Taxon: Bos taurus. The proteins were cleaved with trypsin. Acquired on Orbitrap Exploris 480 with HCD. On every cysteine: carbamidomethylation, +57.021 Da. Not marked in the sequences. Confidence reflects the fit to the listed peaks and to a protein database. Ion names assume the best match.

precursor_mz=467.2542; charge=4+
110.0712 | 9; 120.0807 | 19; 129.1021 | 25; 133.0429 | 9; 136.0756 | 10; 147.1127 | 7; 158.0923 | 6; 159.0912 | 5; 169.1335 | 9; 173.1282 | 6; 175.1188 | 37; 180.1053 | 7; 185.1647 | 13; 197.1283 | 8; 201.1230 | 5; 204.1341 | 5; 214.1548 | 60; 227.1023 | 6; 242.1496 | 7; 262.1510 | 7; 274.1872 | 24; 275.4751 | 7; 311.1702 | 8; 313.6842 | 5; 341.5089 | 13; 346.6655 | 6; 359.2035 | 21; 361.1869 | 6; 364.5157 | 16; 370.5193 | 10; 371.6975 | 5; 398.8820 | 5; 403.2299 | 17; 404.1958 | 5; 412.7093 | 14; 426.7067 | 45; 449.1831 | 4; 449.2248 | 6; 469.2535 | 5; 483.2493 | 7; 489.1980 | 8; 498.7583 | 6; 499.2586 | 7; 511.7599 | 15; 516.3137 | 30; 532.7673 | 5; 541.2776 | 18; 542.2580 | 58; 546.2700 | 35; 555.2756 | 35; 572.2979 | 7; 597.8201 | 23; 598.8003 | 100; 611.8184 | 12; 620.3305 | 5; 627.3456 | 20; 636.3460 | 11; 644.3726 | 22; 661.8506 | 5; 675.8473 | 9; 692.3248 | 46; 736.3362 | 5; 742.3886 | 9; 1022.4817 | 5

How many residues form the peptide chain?
Residue count: 16.

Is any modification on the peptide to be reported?
No, nothing to report.

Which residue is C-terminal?
Arginine (R).

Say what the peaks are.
{"y1 +R": 175.1188, "y2 +V": 274.1872, "y3 +E": 403.2299, "y4 +L": 516.3137, "y5 +Q": 644.3726, "b7(2+)": 426.7067, "b8(2+) +L": 483.2493, "b9(2+) +G": 511.7599, "b9(3+)": 341.5089, "b10(2+) +S": 555.2756, "b10(3+)": 370.5193, "b11(2+) +L": 611.8184, "b12(2+) +Q": 675.8473, "y1-17": 158.0923, "y5-17": 627.3456, "y5-18(2+)": 313.6842, "b10-18(2+)": 546.2700, "H immonium": 110.0712}

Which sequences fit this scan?
SRREEGHLGSLQLEVR (0.99)

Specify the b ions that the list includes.
b7, b8, b9, b10, b11 and b12.

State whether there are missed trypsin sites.
2, after R2 and R3.

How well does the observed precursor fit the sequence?
m/z (calc) = 467.2540; error = +0.5 ppm.

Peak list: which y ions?
y1, y2, y3, y4 and y5.